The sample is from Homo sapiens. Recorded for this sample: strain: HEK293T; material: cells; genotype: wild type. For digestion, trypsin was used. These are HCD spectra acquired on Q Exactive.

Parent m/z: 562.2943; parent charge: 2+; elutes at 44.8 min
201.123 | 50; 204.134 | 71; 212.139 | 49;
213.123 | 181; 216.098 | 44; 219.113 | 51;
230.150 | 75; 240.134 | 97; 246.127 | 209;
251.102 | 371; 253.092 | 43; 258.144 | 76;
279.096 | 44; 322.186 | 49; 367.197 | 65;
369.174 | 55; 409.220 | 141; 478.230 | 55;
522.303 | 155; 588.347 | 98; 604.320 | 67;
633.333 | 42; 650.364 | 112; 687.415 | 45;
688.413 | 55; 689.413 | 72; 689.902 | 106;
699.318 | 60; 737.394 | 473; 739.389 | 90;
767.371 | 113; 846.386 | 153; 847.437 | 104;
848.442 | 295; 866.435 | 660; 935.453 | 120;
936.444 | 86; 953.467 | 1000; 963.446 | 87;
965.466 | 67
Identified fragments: 953.467 [y8+], 866.435 [y7+], 737.394 [y6+], 522.303 [y4+], 409.220 [y3+], 935.453 [y8-H2O+], 650.364 [y5+], 240.134 [b2-H2O+], 936.444 [y8-NH3+], 258.144 [b2+], 230.150 [a2+], 369.174 [b3-H2O+], 201.123 [internal-LS], 322.186 [y2+], 216.098 [internal-SQ], 633.333 [y5-NH3+]
Call: [Carbamidomethyl]-LSESQLSFR
Estimated confidence: good
Mods: carbamidomethylation on the N-terminus
Molecular formula: C48H78N14O17
Bonds covered: 7 of 8
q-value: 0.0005
Organism: Homo sapiens
Observed mass: 1122.574 Da
Order not fixed by the main ion series: F8-R9